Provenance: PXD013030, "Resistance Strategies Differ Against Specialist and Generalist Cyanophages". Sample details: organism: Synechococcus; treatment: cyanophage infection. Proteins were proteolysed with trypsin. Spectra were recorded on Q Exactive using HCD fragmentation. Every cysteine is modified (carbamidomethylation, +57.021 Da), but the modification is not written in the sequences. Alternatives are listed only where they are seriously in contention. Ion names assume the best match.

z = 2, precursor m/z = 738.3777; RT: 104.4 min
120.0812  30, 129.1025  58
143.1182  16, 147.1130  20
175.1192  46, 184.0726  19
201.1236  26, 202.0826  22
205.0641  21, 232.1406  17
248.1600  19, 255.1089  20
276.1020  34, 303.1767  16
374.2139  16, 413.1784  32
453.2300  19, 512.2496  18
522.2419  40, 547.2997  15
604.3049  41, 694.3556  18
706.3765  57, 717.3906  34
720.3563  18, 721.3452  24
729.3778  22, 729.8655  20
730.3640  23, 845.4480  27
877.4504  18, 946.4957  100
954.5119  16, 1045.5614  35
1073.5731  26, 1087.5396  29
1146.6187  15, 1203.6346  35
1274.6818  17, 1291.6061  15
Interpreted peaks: 147.11: y1 +K, 522.24: y4 +PM(+15.99)M, 877.45: y7 +LLE, 1073.57: y9 +PV, 954.51: b8, 129.10: y1-18, 706.38: precursor-64^2+, 729.87: precursor-17^2+, 730.36: precursor-17^2+ isotope
Interpretation: KCNPVLLEPM(+15.99)MK
Estimated probability: 50%
Not ruled out: KCNPVLLEPMM(+15.99)K, probability 40%
Positional isomers that this scan does not fully resolve.
Observed mass: 1474.741 Da